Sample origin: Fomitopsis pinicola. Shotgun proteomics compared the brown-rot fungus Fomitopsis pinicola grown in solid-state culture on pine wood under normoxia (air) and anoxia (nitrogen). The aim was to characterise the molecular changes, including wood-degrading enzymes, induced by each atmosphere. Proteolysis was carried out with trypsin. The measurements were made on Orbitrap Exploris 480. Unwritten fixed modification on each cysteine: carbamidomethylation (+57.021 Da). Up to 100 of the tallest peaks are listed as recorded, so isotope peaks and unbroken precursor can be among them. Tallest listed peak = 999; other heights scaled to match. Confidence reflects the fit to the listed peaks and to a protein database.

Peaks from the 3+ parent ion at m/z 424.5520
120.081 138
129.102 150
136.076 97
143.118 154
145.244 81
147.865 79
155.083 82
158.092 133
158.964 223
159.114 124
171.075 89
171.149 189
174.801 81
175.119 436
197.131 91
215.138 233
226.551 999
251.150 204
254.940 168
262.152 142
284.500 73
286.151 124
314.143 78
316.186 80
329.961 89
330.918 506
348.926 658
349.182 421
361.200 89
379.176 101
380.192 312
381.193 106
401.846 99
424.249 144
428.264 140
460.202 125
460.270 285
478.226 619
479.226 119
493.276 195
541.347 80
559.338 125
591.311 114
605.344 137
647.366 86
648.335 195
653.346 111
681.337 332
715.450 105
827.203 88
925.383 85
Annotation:
  175.119 y1 +R
  262.152 y2 +S
  349.182 y3 +S
  478.226 y4 +E
  591.311 y5 +I
  648.335 y6 +G
  251.150 b2 +LH
  380.192 b3 +E
  493.276 b4 +I
  681.337 b6 +MG
  158.092 y1-NH3
  653.346 a6
  381.193 b3 iso1
  479.226 y4 iso1
Leading candidate: LHEIMGIESSR
Estimated confidence: 0.99
Other candidates: none
Modifications: none
Chemical formula: C53H90N16O18S
Error: +0.2 ppm
Matched intensity: 35%
Backbone bonds with an ion: 9 of 10
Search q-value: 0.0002
Protein: Linoleate diol synthase (FOMPIDRAFT_99109, S8FQU7)